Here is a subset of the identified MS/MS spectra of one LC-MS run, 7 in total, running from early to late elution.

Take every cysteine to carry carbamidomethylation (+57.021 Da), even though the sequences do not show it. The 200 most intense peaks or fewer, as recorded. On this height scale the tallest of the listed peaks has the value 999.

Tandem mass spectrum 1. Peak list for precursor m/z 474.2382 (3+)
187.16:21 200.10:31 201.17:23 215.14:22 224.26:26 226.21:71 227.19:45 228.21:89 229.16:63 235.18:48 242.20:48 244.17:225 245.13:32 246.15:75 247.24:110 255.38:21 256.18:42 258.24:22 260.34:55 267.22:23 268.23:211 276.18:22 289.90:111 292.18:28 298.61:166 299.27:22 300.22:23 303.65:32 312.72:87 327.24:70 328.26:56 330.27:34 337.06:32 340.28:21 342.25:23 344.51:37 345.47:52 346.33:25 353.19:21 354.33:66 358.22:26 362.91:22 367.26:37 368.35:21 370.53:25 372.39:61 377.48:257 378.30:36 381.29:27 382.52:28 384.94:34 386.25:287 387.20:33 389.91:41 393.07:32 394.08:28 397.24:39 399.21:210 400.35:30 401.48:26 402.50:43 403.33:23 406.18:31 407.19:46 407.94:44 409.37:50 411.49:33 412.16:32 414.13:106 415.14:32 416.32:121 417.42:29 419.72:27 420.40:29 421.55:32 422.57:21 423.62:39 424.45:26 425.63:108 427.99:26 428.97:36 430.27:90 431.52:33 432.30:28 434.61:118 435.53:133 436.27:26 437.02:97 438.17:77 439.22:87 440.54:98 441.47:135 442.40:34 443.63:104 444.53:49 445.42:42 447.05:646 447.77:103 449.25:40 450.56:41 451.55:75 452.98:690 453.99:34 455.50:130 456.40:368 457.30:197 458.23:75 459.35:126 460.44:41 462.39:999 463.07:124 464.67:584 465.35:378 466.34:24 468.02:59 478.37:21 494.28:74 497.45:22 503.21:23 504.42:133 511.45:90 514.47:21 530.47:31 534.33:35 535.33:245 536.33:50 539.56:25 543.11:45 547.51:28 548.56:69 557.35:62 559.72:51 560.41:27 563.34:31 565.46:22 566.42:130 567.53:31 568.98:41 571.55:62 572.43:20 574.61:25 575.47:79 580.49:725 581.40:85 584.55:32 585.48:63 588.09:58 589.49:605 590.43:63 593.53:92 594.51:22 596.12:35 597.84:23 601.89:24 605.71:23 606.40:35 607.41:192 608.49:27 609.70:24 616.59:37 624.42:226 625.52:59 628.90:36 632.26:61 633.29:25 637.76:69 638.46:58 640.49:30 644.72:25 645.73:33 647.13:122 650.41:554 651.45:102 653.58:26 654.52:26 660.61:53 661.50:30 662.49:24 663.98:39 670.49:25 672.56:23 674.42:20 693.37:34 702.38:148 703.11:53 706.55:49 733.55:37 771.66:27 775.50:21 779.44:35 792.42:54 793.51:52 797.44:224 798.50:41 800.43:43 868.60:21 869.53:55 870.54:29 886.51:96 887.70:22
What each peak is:
y2 244.17
b2-NH3 or y5++ 268.23
b5++ 312.72
y3 381.29
a3 or b6++ 386.25
y7++ 399.21
y4 478.37
y9++ 504.42
y5 535.33
y5 isotope 536.33
b10-H2O++ 580.49
b10++ 589.49
b5-NH3 607.41
b5-NH3 isotope 608.49
b5 624.42
b5 isotope 625.52
y11++ 647.13
y6 650.41
y6 isotope 651.45
y7 797.44
y7 isotope 798.50
b7 886.51
b7 isotope 887.70
Proposed peptide: QREPLM(ox)DGPHPK
Reliability: 99%

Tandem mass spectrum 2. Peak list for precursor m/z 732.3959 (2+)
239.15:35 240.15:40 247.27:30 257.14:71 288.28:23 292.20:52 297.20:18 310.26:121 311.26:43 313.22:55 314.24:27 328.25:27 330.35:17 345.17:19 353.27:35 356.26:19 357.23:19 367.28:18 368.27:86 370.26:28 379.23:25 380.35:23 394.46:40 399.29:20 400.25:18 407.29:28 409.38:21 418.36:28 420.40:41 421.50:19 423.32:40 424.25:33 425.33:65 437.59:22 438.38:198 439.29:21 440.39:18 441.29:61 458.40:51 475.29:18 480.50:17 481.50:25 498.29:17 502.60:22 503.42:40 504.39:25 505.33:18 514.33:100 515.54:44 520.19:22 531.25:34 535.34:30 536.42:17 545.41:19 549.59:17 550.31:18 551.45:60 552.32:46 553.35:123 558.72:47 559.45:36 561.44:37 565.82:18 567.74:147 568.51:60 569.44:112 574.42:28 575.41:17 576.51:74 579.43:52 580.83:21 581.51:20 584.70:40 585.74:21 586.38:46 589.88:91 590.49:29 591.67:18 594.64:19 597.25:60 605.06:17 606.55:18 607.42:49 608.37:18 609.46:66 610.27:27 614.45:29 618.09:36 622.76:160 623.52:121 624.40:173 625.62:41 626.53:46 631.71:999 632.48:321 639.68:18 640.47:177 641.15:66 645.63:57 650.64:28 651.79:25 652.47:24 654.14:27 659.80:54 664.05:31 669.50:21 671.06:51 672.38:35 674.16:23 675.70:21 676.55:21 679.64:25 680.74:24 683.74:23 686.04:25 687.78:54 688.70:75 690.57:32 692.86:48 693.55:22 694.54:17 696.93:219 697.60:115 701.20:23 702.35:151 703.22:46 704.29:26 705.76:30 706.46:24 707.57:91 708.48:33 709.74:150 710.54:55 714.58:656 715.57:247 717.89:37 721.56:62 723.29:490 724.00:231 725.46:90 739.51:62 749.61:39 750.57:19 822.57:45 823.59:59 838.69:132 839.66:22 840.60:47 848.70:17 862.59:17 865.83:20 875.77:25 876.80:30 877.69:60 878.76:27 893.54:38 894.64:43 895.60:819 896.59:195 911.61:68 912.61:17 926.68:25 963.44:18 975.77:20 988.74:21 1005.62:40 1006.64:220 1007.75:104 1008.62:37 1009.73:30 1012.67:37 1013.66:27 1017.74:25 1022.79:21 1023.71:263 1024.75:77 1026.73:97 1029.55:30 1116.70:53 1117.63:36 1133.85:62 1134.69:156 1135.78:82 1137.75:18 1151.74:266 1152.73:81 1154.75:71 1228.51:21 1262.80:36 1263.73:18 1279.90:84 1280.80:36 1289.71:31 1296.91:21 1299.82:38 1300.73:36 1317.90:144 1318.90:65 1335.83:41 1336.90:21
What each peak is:
y2 310.26
b3 313.22
b4-H2O 423.32
y3 438.38
y3 isotope 439.29
b4 441.29
y4-H2O 535.34
b5-H2O 551.45
y4 553.35
b5 569.44
y5-NH3 607.42
y5 624.40
y11-H2O++ 631.71
y11++ 640.47
y12++ 696.93
y6-H2O 707.57
parent-H2O++ 723.29
y6 725.46
b7 739.51
b8-H2O 822.57
y7 838.69
y7 isotope 839.66
b8 840.60
b9-H2O 893.54
y8 895.60
y8 isotope 896.59
b9 911.61
b9 isotope 912.61
y9-H2O 1005.62
y9-NH3 1006.64
y9-NH3 isotope 1007.75
y9 1023.71
y9 isotope 1024.75
b10 1026.73
y10-NH3 1134.69
y10-NH3 isotope 1135.78
y10 1151.74
y10 isotope 1152.73
b11 1154.75
y11 1279.90
y11 isotope 1280.80
b12-H2O 1299.82
b12 1317.90
b12 isotope 1318.90
Proposed peptide: ALQQQGLTADKYK
Reliability: 99%

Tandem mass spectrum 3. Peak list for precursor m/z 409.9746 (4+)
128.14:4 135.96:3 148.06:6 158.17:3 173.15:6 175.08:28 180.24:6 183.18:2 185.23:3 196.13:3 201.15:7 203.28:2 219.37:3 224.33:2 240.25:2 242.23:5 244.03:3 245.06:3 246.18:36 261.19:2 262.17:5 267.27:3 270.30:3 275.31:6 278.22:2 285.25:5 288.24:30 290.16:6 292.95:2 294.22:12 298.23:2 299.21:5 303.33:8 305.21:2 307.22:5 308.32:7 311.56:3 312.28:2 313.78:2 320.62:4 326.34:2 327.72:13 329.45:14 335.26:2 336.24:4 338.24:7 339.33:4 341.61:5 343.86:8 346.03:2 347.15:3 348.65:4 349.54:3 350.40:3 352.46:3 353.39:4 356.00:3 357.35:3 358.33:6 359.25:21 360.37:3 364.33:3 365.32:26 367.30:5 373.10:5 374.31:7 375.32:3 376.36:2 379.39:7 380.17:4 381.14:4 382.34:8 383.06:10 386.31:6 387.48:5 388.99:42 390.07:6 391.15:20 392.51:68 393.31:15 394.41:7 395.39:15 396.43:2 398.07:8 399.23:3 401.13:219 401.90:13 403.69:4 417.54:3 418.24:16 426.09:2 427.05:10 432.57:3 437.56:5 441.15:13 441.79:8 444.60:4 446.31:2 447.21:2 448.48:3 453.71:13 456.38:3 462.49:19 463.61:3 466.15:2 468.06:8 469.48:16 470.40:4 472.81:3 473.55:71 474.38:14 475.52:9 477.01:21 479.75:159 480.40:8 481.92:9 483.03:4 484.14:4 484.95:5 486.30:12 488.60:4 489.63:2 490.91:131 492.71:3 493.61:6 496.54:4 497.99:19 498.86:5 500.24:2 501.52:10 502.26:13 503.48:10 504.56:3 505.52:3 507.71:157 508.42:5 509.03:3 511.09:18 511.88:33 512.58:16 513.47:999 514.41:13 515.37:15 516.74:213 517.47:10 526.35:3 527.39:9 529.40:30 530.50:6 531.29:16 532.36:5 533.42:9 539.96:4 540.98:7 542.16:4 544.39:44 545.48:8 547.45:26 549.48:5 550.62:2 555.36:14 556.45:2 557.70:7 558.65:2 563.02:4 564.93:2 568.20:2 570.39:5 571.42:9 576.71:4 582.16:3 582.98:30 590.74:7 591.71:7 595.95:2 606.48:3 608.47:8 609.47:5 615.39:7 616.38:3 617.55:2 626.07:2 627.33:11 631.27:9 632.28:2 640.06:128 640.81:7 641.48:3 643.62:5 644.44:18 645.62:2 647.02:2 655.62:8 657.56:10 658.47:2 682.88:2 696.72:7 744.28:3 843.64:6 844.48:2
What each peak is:
y1 175.08
y2 246.18
y3 359.25
y3 isotope 360.37
b9+++ 365.32
y12+++ 479.75
b8++ 490.91
y13-H2O+++ or y13-NH3+++ 507.71
y9++ 511.88
y13+++ 513.47
y5 544.39
y5 isotope 545.48
b9++ 547.45
b10++ 582.98
b11++ 640.06
Proposed peptide: VTREEVEHIANLAR
Reliability: 99%

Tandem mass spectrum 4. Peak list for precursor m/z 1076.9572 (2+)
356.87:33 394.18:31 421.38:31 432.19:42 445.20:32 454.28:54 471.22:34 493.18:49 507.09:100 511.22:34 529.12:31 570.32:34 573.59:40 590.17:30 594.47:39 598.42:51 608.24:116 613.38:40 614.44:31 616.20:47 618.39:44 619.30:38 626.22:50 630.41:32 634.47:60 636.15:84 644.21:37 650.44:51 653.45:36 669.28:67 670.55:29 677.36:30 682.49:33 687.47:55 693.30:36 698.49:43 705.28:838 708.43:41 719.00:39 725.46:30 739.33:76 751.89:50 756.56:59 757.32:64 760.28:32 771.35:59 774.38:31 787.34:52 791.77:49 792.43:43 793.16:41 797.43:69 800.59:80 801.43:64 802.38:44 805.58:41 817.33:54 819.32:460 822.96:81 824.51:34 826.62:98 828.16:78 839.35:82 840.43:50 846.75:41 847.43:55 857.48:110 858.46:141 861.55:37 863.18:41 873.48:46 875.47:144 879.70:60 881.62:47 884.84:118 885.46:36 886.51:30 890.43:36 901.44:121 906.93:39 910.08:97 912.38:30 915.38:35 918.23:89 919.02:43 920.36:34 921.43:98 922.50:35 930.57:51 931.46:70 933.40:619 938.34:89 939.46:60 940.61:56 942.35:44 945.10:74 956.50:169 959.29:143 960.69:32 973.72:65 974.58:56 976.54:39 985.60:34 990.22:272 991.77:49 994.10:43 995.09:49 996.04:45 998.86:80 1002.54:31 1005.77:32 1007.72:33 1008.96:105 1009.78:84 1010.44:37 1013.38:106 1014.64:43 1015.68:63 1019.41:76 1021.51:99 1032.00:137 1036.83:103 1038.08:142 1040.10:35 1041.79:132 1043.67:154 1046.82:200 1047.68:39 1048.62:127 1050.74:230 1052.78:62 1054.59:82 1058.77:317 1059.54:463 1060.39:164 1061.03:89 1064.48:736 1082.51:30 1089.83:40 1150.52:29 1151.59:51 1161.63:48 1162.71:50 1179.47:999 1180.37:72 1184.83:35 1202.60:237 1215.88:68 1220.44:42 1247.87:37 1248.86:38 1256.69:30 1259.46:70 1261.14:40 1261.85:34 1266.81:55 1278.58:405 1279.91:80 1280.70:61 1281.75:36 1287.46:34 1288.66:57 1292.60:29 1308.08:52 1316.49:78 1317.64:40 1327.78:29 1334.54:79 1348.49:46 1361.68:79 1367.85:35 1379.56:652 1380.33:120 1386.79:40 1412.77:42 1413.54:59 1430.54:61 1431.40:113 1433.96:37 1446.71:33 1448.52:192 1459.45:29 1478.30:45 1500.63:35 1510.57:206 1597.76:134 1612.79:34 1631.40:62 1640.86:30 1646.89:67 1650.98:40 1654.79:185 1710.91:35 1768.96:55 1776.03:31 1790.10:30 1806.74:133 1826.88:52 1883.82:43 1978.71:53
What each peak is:
a5 471.22
y4 507.09
y5 608.24
b7-NH3 626.22
y6 705.28
b8-NH3 757.32
b8 774.38
y7 819.32
a9 847.43
b9-H2O 857.48
b9-NH3 858.46
b9 875.47
y16++ 884.84
y8-H2O 915.38
y8 933.40
b10-H2O 956.50
y19++ 1048.62
y9 1064.48
y10 1179.47
y10 isotope 1180.37
b12-H2O 1202.60
y11 1278.58
b13 1334.54
y12 1379.56
b14 1448.52
y13 1510.57
y14 1597.76
y15 1654.79
b17 1806.74
y17 1883.82
Proposed peptide: GVLDNGSMTVDMNNPTCGDR
Reliability: 99%

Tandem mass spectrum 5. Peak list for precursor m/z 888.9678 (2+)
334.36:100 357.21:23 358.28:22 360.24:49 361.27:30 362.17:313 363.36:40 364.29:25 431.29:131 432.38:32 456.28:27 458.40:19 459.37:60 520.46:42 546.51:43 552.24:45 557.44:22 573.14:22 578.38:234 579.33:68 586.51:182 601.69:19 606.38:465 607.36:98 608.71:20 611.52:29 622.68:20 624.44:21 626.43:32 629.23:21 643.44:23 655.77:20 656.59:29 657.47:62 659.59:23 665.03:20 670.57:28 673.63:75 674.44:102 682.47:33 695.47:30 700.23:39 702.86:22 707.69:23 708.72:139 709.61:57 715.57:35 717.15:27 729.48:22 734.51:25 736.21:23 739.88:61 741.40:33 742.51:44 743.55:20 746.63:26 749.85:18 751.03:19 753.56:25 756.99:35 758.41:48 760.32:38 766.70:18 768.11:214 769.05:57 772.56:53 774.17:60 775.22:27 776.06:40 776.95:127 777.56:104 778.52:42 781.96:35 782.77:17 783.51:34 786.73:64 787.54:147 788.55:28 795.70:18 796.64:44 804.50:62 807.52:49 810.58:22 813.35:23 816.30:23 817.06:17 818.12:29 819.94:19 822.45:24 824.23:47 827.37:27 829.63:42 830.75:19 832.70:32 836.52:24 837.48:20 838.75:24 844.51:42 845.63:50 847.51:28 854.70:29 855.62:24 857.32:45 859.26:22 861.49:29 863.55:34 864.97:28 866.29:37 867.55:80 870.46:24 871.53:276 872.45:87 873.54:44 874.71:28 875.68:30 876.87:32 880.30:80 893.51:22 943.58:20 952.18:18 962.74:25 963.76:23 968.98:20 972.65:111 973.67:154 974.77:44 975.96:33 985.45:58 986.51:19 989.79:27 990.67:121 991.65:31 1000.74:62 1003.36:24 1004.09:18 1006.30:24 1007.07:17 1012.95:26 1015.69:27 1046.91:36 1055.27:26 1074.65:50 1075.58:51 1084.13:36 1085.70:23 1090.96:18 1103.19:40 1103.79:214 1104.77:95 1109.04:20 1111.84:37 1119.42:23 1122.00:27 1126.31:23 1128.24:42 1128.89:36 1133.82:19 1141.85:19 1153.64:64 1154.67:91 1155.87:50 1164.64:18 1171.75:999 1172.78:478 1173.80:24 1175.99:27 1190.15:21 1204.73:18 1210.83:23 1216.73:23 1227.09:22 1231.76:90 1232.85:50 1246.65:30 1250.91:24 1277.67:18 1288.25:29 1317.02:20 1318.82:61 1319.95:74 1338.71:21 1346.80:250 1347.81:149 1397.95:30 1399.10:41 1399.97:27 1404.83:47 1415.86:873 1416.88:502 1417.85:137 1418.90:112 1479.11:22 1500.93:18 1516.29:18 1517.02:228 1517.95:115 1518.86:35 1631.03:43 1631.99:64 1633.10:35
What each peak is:
a3 334.36
y3 360.24
b3 362.17
b3 isotope 363.36
y4 431.29
y4 isotope 432.38
b4 459.37
a5 578.38
y11++ 586.51
b5 606.38
b5 isotope 607.36
y6-NH3 657.47
y6 674.44
y13++ 708.72
y14-H2O++ 768.11
y14++ 776.95
y7 787.54
y7 isotope 788.55
b7 804.50
parent-H2O++ 880.30
b9-H2O 972.65
y9 973.67
y9 isotope 974.77
b9 990.67
b9 isotope 991.65
y10 1074.65
b10-H2O 1085.70
b10 1103.79
b10 isotope 1104.77
y11-NH3 1154.67
y11-NH3 isotope 1155.87
y11 1171.75
y11 isotope 1172.78
b11 1231.76
b11 isotope 1232.85
b12 1346.80
b12 isotope 1347.81
y13 1415.86
y13 isotope 1416.88
b13 1417.85
b13 isotope 1418.90
b14 1517.02
b14 isotope 1517.95
b15 1631.03
Proposed peptide: (pyro)-QLHPFPTSVIQDAVNK
Reliability: 99%

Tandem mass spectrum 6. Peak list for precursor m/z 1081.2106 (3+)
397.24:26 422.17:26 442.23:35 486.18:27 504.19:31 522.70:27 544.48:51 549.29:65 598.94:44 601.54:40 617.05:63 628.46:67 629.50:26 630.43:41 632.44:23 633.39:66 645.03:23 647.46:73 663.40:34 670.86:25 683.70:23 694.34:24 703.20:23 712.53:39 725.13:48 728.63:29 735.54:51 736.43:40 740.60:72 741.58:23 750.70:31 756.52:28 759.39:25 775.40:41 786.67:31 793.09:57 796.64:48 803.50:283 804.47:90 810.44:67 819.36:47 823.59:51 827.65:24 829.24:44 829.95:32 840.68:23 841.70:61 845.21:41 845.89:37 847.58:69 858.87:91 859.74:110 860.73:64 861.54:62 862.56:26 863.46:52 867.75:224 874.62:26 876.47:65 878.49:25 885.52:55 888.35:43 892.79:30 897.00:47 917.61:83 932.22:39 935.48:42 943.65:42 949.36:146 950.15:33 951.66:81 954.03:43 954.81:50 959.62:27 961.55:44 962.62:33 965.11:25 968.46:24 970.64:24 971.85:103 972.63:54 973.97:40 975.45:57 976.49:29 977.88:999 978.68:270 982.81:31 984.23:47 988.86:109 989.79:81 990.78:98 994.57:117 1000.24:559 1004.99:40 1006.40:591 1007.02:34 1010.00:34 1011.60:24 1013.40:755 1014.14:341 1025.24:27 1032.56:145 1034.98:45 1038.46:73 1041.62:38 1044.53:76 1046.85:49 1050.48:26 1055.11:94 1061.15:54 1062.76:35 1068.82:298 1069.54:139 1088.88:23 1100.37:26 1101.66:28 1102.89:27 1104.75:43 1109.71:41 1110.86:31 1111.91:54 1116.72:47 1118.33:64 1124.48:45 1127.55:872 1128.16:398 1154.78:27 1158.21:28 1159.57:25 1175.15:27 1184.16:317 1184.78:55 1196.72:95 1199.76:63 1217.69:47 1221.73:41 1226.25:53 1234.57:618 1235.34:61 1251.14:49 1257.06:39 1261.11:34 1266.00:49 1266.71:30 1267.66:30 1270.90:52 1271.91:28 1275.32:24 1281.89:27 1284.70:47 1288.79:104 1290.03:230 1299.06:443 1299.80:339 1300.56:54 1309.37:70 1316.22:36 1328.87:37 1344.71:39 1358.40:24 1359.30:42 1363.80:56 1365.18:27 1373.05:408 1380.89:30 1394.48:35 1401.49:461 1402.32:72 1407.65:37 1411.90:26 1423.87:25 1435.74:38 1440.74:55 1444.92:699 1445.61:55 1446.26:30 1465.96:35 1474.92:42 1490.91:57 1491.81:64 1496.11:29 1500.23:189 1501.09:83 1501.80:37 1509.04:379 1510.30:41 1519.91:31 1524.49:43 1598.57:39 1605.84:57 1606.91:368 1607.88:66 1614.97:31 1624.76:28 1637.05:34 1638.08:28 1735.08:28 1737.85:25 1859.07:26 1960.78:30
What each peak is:
y4 544.48
y6 756.52
y13++ 803.50
b16-H2O++ or y14-H2O++ 858.87
y14++ or b16++ 867.75
y15++ 949.36
b9-H2O 971.85
y16++ 977.88
b18++ 988.86
y17++ 1013.40
y8 1032.56
y18-H2O++ 1068.82
b10 1088.88
y19++ 1127.55
y21++ 1234.57
b12 1288.79
y22-H2O++ 1290.03
y22++ 1299.06
y12 or b14 1509.04
b15 1637.05
b15 isotope 1638.08
Proposed peptide: LIQSGFETLVEAGYQPELAYFEVLHEMK
Reliability: 90%

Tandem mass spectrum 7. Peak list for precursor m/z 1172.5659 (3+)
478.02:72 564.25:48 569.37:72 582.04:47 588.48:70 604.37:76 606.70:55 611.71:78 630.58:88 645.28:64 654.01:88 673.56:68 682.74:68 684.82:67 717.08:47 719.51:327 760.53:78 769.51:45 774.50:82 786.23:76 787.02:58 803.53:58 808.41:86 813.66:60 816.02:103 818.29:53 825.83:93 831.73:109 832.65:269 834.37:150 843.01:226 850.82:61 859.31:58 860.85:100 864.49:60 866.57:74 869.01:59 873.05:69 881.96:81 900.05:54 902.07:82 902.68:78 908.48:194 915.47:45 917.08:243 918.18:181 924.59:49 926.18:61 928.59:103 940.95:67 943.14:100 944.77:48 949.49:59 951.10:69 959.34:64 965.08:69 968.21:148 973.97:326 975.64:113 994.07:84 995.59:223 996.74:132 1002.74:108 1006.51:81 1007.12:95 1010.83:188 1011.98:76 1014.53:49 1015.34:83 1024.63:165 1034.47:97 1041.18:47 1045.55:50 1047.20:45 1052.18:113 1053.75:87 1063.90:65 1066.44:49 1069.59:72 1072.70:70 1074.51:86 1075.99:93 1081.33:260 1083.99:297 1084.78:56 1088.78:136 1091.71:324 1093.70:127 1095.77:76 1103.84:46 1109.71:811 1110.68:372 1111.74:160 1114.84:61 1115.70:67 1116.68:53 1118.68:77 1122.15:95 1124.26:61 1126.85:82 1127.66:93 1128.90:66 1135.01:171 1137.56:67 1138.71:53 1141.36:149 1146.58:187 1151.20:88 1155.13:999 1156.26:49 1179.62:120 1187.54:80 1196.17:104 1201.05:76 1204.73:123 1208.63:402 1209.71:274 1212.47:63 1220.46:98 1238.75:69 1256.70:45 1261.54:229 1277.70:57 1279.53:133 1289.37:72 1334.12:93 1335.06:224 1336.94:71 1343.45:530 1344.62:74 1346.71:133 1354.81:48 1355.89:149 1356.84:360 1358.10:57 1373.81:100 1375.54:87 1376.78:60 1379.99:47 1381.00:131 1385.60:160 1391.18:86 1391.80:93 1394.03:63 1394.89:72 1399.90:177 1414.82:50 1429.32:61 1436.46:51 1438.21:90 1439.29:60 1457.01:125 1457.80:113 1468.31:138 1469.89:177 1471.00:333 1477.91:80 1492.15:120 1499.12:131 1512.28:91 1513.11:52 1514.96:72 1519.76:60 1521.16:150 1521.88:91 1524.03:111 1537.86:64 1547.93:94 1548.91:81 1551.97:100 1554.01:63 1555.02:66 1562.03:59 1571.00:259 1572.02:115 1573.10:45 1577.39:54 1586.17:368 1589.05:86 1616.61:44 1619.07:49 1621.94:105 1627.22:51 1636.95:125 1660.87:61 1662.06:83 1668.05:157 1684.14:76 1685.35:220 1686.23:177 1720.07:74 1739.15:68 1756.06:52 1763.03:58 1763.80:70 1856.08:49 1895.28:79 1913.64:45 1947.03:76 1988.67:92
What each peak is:
y5 604.37
y6 719.51
b14++ 774.50
y7 832.65
b17++ 917.08
y16++ 928.59
y8 995.59
y8 isotope 996.74
b19-H2O++ 1015.34
b20++ 1081.33
y9-H2O 1091.71
y9 1109.71
y9 isotope 1110.68
b11 1187.54
y10 1208.63
y10 isotope 1209.71
b23++ 1261.54
y11 1355.89
b26++ 1457.01
y12 1469.89
b27++ 1521.16
b14 1547.93
b14 isotope 1548.91
y13 1571.00
y13 isotope 1572.02
b15 1660.87
y14 1684.14
b30++ 1685.35
y16 1856.08
Proposed peptide: LHPSFEGQGYACEAITAITNFVNYIDQETVK
Reliability: 99%

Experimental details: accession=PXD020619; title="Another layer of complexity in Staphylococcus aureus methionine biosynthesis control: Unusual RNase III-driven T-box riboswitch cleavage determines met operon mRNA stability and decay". Sample source (organism): Staphylococcus aureus subsp. aureus str. Newman. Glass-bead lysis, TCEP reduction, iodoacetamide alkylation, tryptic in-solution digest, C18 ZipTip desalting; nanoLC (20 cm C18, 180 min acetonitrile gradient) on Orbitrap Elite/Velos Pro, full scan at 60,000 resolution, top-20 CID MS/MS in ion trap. Digestion enzyme: trypsin. For these spectra the fragmentation method was CID. Low-resolution MS/MS; allow 0.5 m/z on fragment masses.